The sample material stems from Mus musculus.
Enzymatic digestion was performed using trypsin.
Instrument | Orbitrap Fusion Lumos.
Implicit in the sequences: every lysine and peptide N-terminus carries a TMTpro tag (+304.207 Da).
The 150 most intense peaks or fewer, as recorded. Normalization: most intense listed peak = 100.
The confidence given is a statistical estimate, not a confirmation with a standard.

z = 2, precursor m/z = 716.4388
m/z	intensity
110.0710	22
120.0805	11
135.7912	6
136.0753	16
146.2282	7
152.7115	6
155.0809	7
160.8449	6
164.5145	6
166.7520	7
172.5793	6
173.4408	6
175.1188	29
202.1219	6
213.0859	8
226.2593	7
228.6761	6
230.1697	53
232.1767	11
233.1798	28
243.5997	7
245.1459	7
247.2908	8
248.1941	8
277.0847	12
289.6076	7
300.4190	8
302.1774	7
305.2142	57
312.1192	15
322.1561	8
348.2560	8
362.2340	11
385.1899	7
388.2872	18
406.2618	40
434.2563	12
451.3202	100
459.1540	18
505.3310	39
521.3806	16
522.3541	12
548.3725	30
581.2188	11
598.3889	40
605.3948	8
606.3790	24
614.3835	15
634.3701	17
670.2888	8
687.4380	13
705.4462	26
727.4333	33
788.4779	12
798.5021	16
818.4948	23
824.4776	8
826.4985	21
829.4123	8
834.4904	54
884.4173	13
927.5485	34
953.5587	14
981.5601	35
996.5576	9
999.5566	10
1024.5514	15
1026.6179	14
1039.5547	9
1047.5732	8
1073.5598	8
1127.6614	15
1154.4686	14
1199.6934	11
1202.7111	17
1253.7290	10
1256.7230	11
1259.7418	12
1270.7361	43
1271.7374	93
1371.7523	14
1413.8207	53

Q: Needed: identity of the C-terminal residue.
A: K = lysine.

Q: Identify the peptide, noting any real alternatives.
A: TVTVEFK, confident

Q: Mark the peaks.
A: y1 at 451.3202, y2 at 598.3889, y3 at 727.4333, y4 at 826.4985, y5 at 927.5485, y6 at 1026.6179, b1 at 406.2618, b2 at 505.3310, b3 at 606.3790, b4 at 705.4462, b5 at 834.4904, b6 at 981.5601, b4-H2O at 687.4380, a6 at 953.5587, F immonium at 120.0805, cleaved tag at 305.2142

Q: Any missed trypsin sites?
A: No site was missed.